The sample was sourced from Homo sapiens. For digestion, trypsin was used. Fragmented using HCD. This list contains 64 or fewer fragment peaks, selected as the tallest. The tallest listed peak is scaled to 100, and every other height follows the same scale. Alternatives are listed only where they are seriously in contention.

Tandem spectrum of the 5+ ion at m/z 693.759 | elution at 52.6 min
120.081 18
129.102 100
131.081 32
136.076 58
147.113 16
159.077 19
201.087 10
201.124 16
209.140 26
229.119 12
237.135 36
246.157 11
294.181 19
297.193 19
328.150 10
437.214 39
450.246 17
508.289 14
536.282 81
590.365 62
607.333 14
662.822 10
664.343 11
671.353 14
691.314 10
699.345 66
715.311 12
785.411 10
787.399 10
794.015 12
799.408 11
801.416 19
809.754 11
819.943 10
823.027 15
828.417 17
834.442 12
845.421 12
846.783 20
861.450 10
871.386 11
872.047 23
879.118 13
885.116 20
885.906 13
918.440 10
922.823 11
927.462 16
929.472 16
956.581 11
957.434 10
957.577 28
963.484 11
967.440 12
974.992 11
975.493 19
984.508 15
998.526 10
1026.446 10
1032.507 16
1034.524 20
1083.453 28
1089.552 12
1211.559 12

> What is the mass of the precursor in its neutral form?
The calculation (m/z − 1.00728) × 5 returns 3463.759 Da.

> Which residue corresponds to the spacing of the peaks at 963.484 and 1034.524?
Between the peaks lies a gap of 71.040, matching alanine (A), for which the residue mass is 71.037.

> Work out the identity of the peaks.
120.081 (imm. F), 129.102 (y1-H2O), 136.076 (imm. Y), 147.113 (y1), 201.087 (internal EA), 201.124 (internal LS), 209.140 (a2), 229.119 (internal VE), 237.135 (b2), 294.181 (y2), 297.193 (internal PAK), 437.214 (b4), 508.289 (a5), 536.282 (b5), 590.365 (y5), 671.353 (a6), 699.345 (b6), 785.411 (y20(3+)), 799.408 (b14(2+)), 828.417 (y14(2+)), 834.442 (y7), 846.783 (y22(3+)), 885.116 (y23(3+)), 922.823 (y24(3+)), 927.462 (b8), 963.484 (y8), 998.526 (y17(2+)), 1034.524 (y9)

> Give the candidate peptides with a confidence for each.
HVEAVYIDIADRSQVLSKDYKAEEDPAKFK - firm

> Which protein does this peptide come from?
Phosphatidylinositol transfer protein alpha isoform (PITPNA, Q00169), residues 135 to 164.

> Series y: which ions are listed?
y1, y2, y5, y7, y8, y9, y14, y17, y20, y22, y23 and y24.

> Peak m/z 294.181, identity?
Ion: y2. m/z: 294.181. Corresponds to the last 2 residues (FK), charge 1+.

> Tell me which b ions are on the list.
b2, b4, b5, b6, b8 and b14.